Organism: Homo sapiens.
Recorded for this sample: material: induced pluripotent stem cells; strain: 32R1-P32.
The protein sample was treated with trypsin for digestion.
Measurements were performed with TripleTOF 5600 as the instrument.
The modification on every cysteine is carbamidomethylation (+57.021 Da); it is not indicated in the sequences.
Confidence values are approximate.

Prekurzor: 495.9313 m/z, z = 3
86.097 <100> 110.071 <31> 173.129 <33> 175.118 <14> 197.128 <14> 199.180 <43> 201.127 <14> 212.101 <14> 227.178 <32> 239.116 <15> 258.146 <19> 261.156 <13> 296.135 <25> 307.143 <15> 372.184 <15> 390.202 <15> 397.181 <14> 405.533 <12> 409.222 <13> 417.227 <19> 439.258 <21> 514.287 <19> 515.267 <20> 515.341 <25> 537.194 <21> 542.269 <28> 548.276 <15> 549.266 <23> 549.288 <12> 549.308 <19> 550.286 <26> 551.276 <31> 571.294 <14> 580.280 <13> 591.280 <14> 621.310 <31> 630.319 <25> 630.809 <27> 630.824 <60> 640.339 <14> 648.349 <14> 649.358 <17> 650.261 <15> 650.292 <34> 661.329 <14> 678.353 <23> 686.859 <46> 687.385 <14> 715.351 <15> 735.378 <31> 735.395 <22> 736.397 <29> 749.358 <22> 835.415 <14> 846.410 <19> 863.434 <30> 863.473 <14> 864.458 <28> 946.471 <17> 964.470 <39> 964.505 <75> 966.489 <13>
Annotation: 175.12 (y1); 549.29 (y4); 648.35 (y5); 735.38 (y6); 863.43 (y7); 964.51 (y8); 551.28 (y9^2); 630.32 (y11^2); 686.86 (y12^2); 227.18 (b2); 846.41 (y7-NH3); 946.47 (y8-H2O); 542.27 (y9-H2O^2); 621.31 (y11-H2O^2); 678.35 (y12-NH3^2); 591.28 (b11-NH3^2); 199.18 (a2); 239.12 (int. HT); 296.14 (int. TGH); 397.18 (int. TGHT); 409.22 (int. LTGH); 86.10 (imm. L/I); 110.07 (imm. H)
Top hit: ILTGHTQSVTCLR
Confidence: confident
Mods: only the fixed ones | Elemental formula: C62H108N20O20S | Theoretical neutral mass: 1484.7769 Da | Precursor error: -3.3 ppm | Matched intensity: 46% | Bond coverage: 9 of 12 | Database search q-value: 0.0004 | Protein's organism: Homo sapiens | Neutral mass: 1484.772 Da | Order not shown by the fragments: T3-G4, T10-L12